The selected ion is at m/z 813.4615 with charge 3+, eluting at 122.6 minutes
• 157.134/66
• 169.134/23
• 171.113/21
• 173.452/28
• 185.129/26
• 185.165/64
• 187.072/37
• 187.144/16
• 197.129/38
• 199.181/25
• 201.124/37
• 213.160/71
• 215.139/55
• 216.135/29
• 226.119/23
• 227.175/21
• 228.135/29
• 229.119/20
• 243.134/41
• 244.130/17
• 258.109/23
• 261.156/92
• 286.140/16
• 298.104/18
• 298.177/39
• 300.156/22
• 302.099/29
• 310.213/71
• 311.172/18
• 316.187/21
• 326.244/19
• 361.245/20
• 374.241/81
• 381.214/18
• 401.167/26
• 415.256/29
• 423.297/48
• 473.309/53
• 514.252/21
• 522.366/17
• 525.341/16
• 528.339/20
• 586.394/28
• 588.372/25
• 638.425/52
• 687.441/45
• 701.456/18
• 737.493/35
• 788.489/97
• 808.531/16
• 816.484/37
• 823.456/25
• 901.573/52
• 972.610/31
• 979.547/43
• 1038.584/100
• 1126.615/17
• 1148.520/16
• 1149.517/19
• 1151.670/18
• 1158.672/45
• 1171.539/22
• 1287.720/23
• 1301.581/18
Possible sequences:
* SKPVLIVADDIEGEALTTLVINK, 99%
Formula: C109H188N26O36
Calculated mass: 2437.3680 Da
Cleavages seen: 16 of 22
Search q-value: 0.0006
Source protein: Chaperonin GroEL (groEL, Q8R5X7)
Position in protein: 242-264
Taxon: Fusobacterium nucleatum
Neutral mass: 2437.363 Da
Termini: one end was not made by the enzyme
Residues the ladder does not order: S1-K2, P3-L5, G13-E14, N22-K23
Peak identities:
261.156,y2
374.241,y3
473.309,y4
586.394,y5
687.441,y6
788.489,y7
901.573,y8
972.610,y9
1158.672,y11
1287.720,y12
216.135,b2
525.341,b5
638.425,b6
737.493,b7
808.531,b8
1038.584,b10
1151.670,b11
244.130,y2-NH3
258.109,internal GEA
286.140,internal VAD
298.177,internal LTT-H2O
300.156,internal IEG
302.099,internal ADD
310.213,internal PVL
316.187,internal LTT
326.244,internal VLI
401.167,internal VADD
415.256,internal TTLV
423.297,internal PVLI
522.366,internal PVLIV

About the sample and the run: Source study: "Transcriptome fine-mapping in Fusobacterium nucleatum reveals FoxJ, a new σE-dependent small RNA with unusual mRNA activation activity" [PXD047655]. Source species: Fusobacterium nucleatum subsp. nucleatum ATCC 23726. Experimental condition: strain: ATCC 23726; material: cells; genome: NZ_CP028109.1. Peptides were produced with trypsin as the protease. Precursors were fragmented using HCD; instrument: Orbitrap Fusion.